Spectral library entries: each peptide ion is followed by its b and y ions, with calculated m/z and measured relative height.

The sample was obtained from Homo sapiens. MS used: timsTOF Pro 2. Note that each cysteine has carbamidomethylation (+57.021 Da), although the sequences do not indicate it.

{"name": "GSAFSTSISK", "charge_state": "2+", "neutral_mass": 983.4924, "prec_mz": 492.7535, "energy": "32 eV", "data": [[216.098,77.88,"b3"],[234.145,50.39,"y2"],[347.229,16.80,"y3"],[363.166,7.64,"b4"],[434.261,84.72,"y4"],[535.309,67.19,"y5"],[622.341,77.88,"y6"],[769.409,68.70,"y7"],[840.446,100.00,"y8"]]}

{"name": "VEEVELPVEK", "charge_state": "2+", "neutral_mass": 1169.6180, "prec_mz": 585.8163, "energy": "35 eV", "data": [[229.118,28.34,"b2"],[276.155,10.88,"y2"],[358.161,19.51,"b3"],[375.224,6.37,"y3"],[457.229,9.03,"b4"],[472.277,100.00,"y4"],[585.361,36.77,"y5"],[586.272,28.12,"b5"],[714.403,27.32,"y6"],[796.409,9.65,"b7"],[813.472,12.73,"y7"],[942.514,28.12,"y8"],[1071.557,1.85,"y9"]]}

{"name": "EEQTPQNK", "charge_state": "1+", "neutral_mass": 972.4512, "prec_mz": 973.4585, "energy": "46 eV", "data": [[387.151,42.85,"b3"],[486.267,100.00,"y4"],[488.199,60.50,"b4"],[587.315,60.50,"y5"],[713.310,27.73,"b6"],[715.373,87.40,"y6"]]}